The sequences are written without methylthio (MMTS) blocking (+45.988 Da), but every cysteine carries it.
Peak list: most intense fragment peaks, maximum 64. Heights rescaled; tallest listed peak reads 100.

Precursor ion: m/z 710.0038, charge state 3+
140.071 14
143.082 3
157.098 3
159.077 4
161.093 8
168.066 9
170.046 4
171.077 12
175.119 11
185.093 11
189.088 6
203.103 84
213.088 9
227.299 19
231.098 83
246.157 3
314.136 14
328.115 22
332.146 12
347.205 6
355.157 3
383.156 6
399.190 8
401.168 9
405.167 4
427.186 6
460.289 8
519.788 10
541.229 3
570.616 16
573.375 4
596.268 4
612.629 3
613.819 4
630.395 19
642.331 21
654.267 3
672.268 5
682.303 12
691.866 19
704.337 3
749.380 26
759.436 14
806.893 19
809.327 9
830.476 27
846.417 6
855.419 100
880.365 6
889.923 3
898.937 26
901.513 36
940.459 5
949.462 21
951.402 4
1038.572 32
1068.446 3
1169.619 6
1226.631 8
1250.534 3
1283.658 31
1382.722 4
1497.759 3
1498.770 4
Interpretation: TETSPDDVGGMHAAEGILTAR (prob. 0.99)
Matched intensity: 85% | Cleavages seen: 19 of 20 | Residues the ladder does not order: T1-E2
Matched peaks:
140.071 14 ?
143.082 3 internal AA
157.098 3 internal VG
159.077 4 ?
161.093 8 internal TS-CO
168.066 9 ?
170.046 4 ?
171.077 12 internal TS-H2O
175.119 11 y1
185.093 11 internal SP
189.088 6 internal TS
203.103 84 a2
213.088 9 b2-H2O
227.299 19 ?
231.098 83 b2
246.157 3 y2
314.136 14 b3-H2O
328.115 22 internal PDD
332.146 12 b3
347.205 6 y3
355.157 3 ?
383.156 6 ?
399.190 8 ?
401.168 9 b4-H2O
405.167 4 ?
427.186 6 internal PDDV
460.289 8 y4
519.788 10 y10++
541.229 3 internal PDDVGG
570.616 16 ?
573.375 4 y5
596.268 4 ?
612.629 3 ?
613.819 4 y12++
630.395 19 y6
642.331 21 y13++
654.267 3 ?
672.268 5 ?
682.303 12 ?
691.866 19 y14++
704.337 3 precursor-NH3+++
749.380 26 y15++
759.436 14 y7
806.893 19 y16++
809.327 9 ?
830.476 27 y8
846.417 6 y17-H2O++
855.419 100 y17++
880.365 6 ?
889.923 3 y18-H2O++
898.937 26 y18++
901.513 36 y9
940.459 5 y19-H2O++
949.462 21 y19++
951.402 4 ?
1038.572 32 y10
1068.446 3 ?
1169.619 6 y11
1226.631 8 y12
1250.534 3 ?
1283.658 31 y13
1382.722 4 y14
1497.759 3 y15
1498.770 4 y15 13C

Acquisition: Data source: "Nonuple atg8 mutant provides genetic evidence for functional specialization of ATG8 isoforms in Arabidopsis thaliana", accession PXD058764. This sample is of Arabidopsis thaliana origin. Sample conditions: strain: Col-0; material: seedlings, 7-day-old; extract: streptavidin pull-down of biotinylated proteins, on-bead trypsin digest. Peptides were generated by digestion with trypsin. Instrument: Orbitrap Exploris 480; fragmentation: HCD.